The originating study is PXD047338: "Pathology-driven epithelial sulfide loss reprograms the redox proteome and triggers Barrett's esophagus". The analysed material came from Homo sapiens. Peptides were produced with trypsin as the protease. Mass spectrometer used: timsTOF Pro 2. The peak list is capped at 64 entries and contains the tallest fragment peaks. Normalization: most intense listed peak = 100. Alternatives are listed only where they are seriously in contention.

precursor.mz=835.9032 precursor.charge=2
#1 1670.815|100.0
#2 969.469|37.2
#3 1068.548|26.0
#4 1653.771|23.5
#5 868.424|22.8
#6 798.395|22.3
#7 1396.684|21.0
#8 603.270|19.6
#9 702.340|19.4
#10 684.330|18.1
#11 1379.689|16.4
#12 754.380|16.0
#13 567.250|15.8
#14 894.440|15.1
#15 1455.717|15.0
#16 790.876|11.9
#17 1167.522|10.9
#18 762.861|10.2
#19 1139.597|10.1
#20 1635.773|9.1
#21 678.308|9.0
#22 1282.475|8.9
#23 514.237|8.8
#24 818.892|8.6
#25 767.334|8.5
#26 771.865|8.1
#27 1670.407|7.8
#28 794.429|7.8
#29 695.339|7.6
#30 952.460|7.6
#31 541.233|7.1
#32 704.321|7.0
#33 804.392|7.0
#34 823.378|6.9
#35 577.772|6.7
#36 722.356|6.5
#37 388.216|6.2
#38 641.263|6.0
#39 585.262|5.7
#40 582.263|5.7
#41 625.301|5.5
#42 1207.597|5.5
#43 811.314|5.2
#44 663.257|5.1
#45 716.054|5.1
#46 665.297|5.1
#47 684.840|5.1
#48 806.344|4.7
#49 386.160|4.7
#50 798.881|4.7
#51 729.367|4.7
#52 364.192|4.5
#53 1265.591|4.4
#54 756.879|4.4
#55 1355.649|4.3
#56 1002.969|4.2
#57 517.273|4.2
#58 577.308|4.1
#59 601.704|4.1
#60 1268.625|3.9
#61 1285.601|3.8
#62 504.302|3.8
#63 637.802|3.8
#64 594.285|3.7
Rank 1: SQTSQAVTGGHTQIQAG (0.99)
Mods: none
Elemental formula: C67H111N23O27
Mass error: -6.1 ppm
Share of listed intensity explained: 53%
Cleavages seen: 10 of 16
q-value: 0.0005
Observed mass: 1669.792 Da
Cleavage: one end was not made by the enzyme
Annotated peaks:
mz,ion
386.160,b(4)-H2O
388.216,y(4)
585.262,b(6)-H2O
603.270,b(6)
684.330,b(7)-H2O
702.340,b(7)
754.380,y(7)
762.861,b(15)++
798.395,b(16)++
868.424,y(9)
952.460,y(10)-NH3
969.469,y(10)
1068.548,y(11)
1139.597,y(12)
1265.591,b(13)-H2O
1396.684,b(14)
1455.717,y(15)
1670.815,precursor